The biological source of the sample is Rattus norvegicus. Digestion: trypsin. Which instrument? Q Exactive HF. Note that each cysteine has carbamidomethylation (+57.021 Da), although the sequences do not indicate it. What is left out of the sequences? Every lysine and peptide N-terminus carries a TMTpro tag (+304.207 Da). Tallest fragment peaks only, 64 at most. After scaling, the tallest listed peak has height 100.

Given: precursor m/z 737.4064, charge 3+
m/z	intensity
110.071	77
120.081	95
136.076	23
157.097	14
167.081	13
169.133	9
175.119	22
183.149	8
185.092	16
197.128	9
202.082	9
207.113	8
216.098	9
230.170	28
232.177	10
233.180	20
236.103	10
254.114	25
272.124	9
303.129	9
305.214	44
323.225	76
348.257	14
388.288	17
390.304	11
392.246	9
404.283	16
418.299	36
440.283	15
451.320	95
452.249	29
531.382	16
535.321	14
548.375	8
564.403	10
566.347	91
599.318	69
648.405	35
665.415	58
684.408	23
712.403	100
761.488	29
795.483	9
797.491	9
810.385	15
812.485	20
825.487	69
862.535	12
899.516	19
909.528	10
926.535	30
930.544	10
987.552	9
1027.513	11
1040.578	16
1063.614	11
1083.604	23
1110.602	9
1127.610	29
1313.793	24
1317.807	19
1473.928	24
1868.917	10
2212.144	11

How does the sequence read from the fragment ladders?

With a charge of 3+, the precursor at m/z 737.4064 amounts to 2209.197 Da as a neutral molecule.

From a start of water plus a proton (19.018), the y ions read from the C-terminal end:
y1 451.320: +432.302 = K(+304.21)
y2 566.347: +115.027 = D
y3 665.415: +99.068 = V
y4 812.485: +147.070 = F
y5 899.516: +87.031 = S
y7 1083.604: +184.088 = a gap (could be P + S, in either order)
Taking the last y ion from MH+ leaves 1126.60 = a gap of unknown composition

We read the b series from the N-terminus, starting from a proton (1.007):
b1 452.249: +451.242 = M(+15.99) with the terminal +304.21
b2 599.318: +147.069 = F
b3 712.403: +113.085 = L/I
b4 825.487: +113.084 = L/I
b5 926.535: +101.048 = T
b6 1040.578: +114.043 = N
b7 1127.610: +87.032 = S

Sequence with mass gaps: M[Oxidation]FLLTNS[gap 184.088]SFVDK. L stands for leucine or isoleucine, which have the same mass.

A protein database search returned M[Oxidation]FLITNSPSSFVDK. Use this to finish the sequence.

PS accounts for the 184.088 gap (calc. 184.085).
Peptide mass: 2209.195 Da (calculated).

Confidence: confident
Interpreted peaks: 451.320 [y1], 566.347 [y2], 665.415 [y3], 812.485 [y4], 899.516 [y5], 1083.604 [y7], 452.249 [b1], 599.318 [b2], 712.403 [b3], 825.487 [b4], 926.535 [b5], 1040.578 [b6], 1127.610 [b7], 535.321 [b2-CH4SO], 648.405 [b3-CH4SO], 761.488 [b4-CH4SO], 862.535 [b5-CH4SO], 1063.614 [b7-CH4SO], 684.408 [a3], 797.491 [a4], 157.097 [internal-SP-CO], 167.081 [internal-SP-H2O], 185.092 [internal-SP], 202.082 [internal-NS], 216.098 [internal-TN], 254.114 [internal-SPS-H2O], 272.124 [internal-SPS], 303.129 [internal-TNS], 120.081 [imm. F], 305.214 [intact tag]